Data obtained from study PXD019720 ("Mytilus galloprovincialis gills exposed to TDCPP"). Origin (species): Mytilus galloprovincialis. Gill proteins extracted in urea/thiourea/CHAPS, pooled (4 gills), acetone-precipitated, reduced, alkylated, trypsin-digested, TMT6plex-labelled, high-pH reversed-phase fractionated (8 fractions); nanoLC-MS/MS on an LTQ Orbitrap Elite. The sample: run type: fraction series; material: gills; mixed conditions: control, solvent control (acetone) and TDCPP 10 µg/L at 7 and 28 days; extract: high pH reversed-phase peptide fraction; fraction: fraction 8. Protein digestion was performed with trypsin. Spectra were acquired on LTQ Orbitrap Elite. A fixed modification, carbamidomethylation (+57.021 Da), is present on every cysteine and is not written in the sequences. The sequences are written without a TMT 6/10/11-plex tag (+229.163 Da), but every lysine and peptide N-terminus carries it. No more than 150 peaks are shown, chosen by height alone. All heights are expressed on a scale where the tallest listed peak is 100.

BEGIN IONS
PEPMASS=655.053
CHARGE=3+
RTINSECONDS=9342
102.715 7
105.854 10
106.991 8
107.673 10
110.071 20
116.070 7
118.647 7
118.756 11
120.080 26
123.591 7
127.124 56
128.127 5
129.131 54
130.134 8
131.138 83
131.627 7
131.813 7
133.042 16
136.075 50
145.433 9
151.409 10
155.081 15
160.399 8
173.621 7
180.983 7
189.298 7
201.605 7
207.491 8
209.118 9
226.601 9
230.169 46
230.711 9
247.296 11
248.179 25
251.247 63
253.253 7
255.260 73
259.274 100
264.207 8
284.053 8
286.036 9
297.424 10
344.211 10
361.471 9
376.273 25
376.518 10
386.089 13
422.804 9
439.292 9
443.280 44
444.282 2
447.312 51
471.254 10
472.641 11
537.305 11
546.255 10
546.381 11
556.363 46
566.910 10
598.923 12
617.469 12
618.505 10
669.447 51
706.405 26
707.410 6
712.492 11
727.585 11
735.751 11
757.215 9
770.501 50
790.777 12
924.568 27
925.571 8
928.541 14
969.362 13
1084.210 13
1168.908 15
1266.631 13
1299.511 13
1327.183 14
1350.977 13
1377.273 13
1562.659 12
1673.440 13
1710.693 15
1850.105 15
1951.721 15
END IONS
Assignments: 127.124 reporter, 128.127 reporter, 129.131 reporter, 130.134 reporter, 131.138 reporter, 133.042 immonium C(cam), 136.075 immonium Y, 230.169 tag ion, 344.211 b1, 376.273 y1, 443.280 b2, 444.282 b2 13C, 447.312 y2, 546.381 y3, 556.363 b3, 669.447 b4, 706.405 y4, 707.410 y4 13C, 770.501 b5, 924.568 b7, 925.571 b7 13C
Possible peptides:
1. NVIITPGYGLCVAK, 99%
Mods: only the fixed ones
Monoisotopic mass: 1962.1378 Da
Bonds covered: 10 of 13
Source protein: NAD(P) transhydrogenase, mitochondrial (MGAL_10B079845, A0A8B6HSX3)
Position in protein: 907-920
Protein's organism: Mytilus galloprovincialis
Precursor neutral mass: 1962.137 Da